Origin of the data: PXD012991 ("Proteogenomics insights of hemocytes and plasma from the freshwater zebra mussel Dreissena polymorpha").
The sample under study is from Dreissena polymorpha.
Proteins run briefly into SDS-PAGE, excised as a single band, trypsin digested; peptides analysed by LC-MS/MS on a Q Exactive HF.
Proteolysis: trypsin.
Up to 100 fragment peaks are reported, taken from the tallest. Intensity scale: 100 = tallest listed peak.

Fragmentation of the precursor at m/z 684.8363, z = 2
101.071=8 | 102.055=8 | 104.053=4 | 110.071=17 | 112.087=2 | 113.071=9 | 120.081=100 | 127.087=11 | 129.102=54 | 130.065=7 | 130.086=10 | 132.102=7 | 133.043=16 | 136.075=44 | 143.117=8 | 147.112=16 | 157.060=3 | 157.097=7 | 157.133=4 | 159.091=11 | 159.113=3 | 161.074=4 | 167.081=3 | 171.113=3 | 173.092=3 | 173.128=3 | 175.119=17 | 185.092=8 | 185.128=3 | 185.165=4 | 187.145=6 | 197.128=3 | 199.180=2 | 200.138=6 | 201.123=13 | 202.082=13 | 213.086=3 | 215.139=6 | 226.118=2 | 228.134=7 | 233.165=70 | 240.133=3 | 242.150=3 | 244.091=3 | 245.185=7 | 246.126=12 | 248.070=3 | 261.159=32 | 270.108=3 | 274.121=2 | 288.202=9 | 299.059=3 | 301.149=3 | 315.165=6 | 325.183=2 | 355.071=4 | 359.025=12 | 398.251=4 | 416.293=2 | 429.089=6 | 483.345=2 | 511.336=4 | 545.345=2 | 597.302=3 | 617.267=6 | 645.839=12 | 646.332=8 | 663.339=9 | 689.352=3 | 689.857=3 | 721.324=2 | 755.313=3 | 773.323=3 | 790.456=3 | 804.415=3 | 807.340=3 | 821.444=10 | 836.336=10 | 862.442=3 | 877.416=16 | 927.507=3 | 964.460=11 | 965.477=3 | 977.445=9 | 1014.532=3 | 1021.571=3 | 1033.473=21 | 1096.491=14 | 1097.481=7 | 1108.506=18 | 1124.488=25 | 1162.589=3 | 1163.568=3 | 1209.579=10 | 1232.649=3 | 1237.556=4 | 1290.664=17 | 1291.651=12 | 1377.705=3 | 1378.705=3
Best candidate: FLMDRVDSC(+57.02)LL
Match probability: 0.99
Mods: carbamidomethylation on C9
Chemical formula: C59H97N15O18S2
Theoretical neutral mass: 1367.6577 Da
Error: +0.2 ppm
Explained intensity: 37%
Bond coverage: 7 of 10
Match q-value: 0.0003
Observed mass: 1367.658 Da
Residues the ladder does not order: F1-L2, M3-D4, V6-D7
Fragment ions: 104.053 [imm M], 112.087 [imm R-NH3], 120.081 [imm F], 132.102 [y1], 133.043 [imm C(cam)], 233.165 [a2], 245.185 [y2], 261.159 [b2], 663.339 [b5], 862.442 [y7], 877.416 [b7], 964.460 [b8], 1096.491 [a9], 1108.506 [y9], 1124.488 [b9], 1209.579 [a10], 1237.556 [b10]